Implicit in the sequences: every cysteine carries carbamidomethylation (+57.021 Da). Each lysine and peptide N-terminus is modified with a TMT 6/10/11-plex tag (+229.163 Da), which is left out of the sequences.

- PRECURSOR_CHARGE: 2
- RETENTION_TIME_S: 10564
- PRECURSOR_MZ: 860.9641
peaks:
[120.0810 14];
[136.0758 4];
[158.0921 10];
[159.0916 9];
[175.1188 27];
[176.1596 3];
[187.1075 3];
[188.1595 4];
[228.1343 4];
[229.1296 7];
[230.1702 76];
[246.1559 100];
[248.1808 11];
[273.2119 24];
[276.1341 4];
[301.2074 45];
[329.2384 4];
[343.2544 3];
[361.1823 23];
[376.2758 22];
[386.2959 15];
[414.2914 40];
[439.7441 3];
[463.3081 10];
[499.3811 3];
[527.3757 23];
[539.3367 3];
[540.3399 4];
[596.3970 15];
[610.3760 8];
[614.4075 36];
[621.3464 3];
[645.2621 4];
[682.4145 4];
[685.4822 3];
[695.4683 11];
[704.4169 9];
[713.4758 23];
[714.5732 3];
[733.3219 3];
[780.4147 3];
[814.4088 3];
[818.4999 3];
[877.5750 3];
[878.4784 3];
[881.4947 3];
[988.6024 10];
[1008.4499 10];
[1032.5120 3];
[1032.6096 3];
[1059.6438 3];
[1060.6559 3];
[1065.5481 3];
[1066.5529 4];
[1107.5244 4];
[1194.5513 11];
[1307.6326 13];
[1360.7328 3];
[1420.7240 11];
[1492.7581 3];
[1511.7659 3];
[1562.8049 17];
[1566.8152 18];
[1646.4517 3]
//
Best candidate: ALLSVFQAWDDAR
Probability: 99%
Modified residues: only the fixed ones | Explained intensity: 76% | Bond coverage: 10 of 12 | From protein: ATP-dependent RNA helicase A (DHX9, Q08211) | Specificity: one end was not made by the enzyme
Fragment annotation:
F immonium: 120.0810
y(1)-NH3: 158.0921
W immonium: 159.0916
y(1): 175.1188
internal-SV: 187.1075
y(2)-NH3: 229.1296
whole tag: 230.1702
y(2): 246.1559
a(1): 273.2119
internal-FQ: 276.1341
b(1): 301.2074
y(3): 361.1823
a(2): 386.2959
b(2): 414.2914
a(3): 499.3811
b(3): 527.3757
b(4)-H2O: 596.3970
b(4): 614.4075
y(5)-NH3: 645.2621
a(5): 685.4822
b(5)-H2O: 695.4683
b(5): 713.4758
y(6): 733.3219
b(7): 988.6024
y(8): 1008.4499
b(8): 1059.6438
b(8) isotope: 1060.6559
y(9): 1107.5244
y(10): 1194.5513
y(11): 1307.6326
y(12): 1420.7240

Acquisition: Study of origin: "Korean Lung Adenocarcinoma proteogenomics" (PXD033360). Biological source: Homo sapiens. Recorded for this sample: material: lung tissue; clinical group: never-smoker lung adenocarcinoma without EGFR or ALK alteration; extract: tryptic peptides, high-pH reversed-phase fraction, global proteome; fraction: 3. Digestion: trypsin. Spectra were acquired by HCD fragmentation; the instrument was Q Exactive.